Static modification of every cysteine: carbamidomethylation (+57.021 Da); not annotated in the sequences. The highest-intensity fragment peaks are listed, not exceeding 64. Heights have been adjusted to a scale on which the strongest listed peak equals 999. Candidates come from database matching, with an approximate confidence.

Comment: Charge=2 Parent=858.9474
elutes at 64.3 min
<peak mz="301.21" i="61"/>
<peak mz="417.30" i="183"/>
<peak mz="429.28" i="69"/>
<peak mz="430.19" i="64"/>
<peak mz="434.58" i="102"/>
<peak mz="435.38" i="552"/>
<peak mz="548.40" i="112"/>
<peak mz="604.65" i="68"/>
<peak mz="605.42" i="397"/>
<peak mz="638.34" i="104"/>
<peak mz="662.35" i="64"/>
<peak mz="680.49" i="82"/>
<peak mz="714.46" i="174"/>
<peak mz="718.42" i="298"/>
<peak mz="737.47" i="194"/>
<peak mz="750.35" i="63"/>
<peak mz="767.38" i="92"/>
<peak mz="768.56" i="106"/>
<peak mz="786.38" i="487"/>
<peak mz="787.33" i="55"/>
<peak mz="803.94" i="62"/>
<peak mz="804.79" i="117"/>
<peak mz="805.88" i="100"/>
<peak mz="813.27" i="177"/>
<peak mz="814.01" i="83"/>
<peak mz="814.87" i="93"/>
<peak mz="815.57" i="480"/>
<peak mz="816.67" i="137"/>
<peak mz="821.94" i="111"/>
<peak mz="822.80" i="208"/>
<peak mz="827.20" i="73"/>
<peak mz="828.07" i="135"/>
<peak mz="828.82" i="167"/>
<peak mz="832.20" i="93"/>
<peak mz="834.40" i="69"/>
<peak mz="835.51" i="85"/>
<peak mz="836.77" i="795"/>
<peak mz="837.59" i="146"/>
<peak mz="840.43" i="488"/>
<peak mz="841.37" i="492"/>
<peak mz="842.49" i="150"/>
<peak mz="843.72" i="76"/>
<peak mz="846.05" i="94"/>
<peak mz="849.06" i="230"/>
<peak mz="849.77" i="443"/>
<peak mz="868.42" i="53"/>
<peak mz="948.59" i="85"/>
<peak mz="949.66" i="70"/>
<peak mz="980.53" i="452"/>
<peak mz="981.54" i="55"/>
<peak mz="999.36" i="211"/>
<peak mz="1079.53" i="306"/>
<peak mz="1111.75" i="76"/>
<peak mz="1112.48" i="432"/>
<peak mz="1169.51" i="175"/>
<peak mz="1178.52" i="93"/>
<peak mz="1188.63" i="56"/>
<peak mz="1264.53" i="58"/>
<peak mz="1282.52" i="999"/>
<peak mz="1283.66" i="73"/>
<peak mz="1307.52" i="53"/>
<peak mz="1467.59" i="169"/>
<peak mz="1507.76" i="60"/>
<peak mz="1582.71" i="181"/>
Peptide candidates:
#1 K(+6)DCEVVMMIGLPGAGK(+6) - 0.99
Mods: a heavy SILAC label on K1 and a heavy SILAC label on K16
Theoretical neutral mass: 1715.8811 Da
Error: -0.5 ppm
Backbone bonds with an ion: 12 of 15
Observed mass: 1715.880 Da
Peak annotations:
b11: 1282.52
y5: 435.38
a7: 840.43
y10: 980.53
precursor-H2O++: 849.77
b9: 1112.48
y7: 605.42
y11: 1079.53
y8: 718.42
b8: 999.36
b6: 737.47
y5-H2O: 417.30
y15: 1582.71
b10: 1169.51
y14: 1467.59
y6: 548.40
b5: 638.34
y12: 1178.52
b11 isotope: 1283.66
b14: 1507.76
b11-H2O: 1264.53
b7: 868.42
y13: 1307.52

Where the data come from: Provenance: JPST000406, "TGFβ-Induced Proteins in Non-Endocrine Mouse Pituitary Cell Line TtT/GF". The biological source of the sample is Mus musculus. The sample: strain: TtT/GF; material: cultured cells; silac mix: vehicle (light) and SB431542 TGFβ receptor I inhibitor (heavy); fraction: fraction 11. Digestion enzyme: trypsin. What were the spectra measured on? LTQ Orbitrap. The fragment scans are low resolution (about ±0.5 m/z).